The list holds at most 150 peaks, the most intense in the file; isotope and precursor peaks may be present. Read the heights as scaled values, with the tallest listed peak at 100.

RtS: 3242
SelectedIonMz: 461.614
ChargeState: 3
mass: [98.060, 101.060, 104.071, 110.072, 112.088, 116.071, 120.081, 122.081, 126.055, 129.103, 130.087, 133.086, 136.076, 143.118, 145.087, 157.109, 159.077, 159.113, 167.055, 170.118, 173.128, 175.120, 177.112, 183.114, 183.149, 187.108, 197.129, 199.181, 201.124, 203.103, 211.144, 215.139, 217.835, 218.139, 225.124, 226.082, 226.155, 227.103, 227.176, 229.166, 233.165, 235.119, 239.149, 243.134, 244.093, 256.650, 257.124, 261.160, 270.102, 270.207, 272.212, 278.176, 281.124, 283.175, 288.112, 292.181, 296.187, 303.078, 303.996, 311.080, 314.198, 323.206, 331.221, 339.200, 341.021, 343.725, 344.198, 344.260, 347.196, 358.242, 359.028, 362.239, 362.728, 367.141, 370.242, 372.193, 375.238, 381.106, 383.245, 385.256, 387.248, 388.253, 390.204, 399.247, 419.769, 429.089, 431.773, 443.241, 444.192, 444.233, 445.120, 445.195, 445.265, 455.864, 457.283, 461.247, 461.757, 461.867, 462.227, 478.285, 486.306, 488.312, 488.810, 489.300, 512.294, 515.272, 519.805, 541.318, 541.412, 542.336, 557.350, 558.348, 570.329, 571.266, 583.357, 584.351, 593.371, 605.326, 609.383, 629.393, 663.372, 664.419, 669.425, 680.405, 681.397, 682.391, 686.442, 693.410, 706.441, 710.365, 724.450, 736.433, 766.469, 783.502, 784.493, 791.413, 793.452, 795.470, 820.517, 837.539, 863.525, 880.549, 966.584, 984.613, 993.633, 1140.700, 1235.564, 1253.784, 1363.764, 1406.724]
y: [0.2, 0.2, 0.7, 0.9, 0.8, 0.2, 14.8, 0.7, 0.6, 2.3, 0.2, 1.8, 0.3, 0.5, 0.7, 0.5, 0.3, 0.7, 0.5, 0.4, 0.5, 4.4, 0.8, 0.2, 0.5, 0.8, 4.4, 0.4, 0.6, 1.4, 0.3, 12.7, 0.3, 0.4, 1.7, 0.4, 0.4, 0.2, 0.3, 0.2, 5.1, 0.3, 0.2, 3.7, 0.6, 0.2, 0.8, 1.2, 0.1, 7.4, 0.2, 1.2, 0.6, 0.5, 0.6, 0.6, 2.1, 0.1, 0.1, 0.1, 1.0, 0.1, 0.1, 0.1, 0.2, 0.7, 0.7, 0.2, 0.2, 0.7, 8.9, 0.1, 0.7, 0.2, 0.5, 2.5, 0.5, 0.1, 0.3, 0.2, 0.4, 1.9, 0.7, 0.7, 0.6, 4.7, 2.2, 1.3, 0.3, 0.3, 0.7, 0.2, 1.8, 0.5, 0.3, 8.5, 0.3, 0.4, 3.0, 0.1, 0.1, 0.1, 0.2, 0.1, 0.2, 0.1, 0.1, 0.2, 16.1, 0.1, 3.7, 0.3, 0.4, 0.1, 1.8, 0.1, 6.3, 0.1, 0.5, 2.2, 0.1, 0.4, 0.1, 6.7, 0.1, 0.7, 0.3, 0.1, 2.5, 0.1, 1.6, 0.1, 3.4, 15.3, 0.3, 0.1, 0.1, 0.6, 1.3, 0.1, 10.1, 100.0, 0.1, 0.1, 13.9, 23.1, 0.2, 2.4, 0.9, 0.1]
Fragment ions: [(175.120, "y1 +R"), (331.221, "y2 +R"), (445.265, "y3 +N"), (686.442, "y5 +KI"), (343.725, "y5(2+)"), (783.502, "y6 +P"), (880.549, "y7 +P"), (993.633, "y8 +I"), (1140.700, "y9 +F"), (1253.784, "y10 +L"), (243.134, "b2 +EL"), (390.204, "b3 +F"), (157.109, "y1-H2O"), (314.198, "y2-NH3"), (541.318, "y4-NH3"), (766.469, "y6-NH3"), (863.525, "y7-NH3"), (488.810, "y8-NH3(2+)"), (225.124, "b2-H2O"), (372.193, "b3-H2O"), (215.139, "a2"), (183.149, "internal IP-CO"), (211.144, "internal IP"), (226.155, "internal PK"), (233.165, "internal LF-CO"), (261.160, "internal LF"), (323.206, "internal PPK"), (609.383, "internal PKINR"), (706.441, "internal PPKINR"), (112.088, "Imm-R-NH3"), (120.081, "Imm-F")]
Best candidate: ELFIPPKINRR (confidence 99%)
Modified residues: none; Chemical formula: C64H107N19O15; Calculated mass: 1381.8194 Da; Share of listed intensity explained: 64%; Bonds covered: 9 of 10; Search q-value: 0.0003; From protein: Elongator complex protein 1 (ELP1, O95163); Residues: 1313-1323; Observed mass: 1381.820 Da; Order not fixed by the main ion series: K7-I8

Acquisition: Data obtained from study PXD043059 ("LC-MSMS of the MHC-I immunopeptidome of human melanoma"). Sampled organism(s): Homo sapiens. No protease step here; the peptides were measured undigested. The instrument used was orbitrap.